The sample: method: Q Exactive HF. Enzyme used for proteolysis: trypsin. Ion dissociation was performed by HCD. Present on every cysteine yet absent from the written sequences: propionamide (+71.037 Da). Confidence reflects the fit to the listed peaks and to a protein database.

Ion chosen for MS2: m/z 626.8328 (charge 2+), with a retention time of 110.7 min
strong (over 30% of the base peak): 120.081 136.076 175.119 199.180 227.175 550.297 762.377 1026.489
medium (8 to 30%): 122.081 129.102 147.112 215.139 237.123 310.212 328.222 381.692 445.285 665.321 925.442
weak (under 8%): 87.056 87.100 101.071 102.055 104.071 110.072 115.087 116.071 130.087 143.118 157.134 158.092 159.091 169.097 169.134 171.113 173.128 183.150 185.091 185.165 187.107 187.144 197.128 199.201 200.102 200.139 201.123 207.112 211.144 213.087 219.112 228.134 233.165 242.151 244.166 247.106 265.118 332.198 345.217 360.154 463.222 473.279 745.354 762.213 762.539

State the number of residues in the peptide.
10 residues long.

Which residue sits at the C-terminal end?
R, that is, arginine.

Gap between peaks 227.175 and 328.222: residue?
The gap equals 101.047 and corresponds to threonine (T), which has a residue mass of 101.048.

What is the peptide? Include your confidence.
LLTYPDFLDR
Confidence: 99%
Other contenders: none close

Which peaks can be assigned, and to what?
- y1, 175.12
- y4, 550.30
- y5, 665.32
- y6, 762.38
- y6++, 381.69
- y7, 925.44
- y7++, 463.22
- y8, 1026.49
- b2, 227.18
- b3, 328.22
- y1-NH3, 158.09
- y6-NH3, 745.35
- b3-H2O, 310.21
- b4-H2O, 473.28
- a2, 199.18
- int. PD-CO, 185.09
- int. LT-CO, 187.14
- int. LT-H2O, 197.13
- int. PD, 213.09
- int. LT, 215.14
- int. TY-CO, 237.12
- int. TY-H2O, 247.11
- int. TY, 265.12
- int. PDF, 360.15
- immonium F, 120.08
- immonium Y, 136.08

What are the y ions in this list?
y1, y4, y5, y6, y7 and y8.

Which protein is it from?
ArsA/GET3 Anion-transporting ATPase-like domain-containing protein (PANT1444_LOCUS188, A0A7S0HAV3, Phaeocystis antarctica), residues 147 to 156.

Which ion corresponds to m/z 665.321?
The peak at m/z 665.321 comes from y5, that is, the last 5 residues (DFLDR), charge 1+.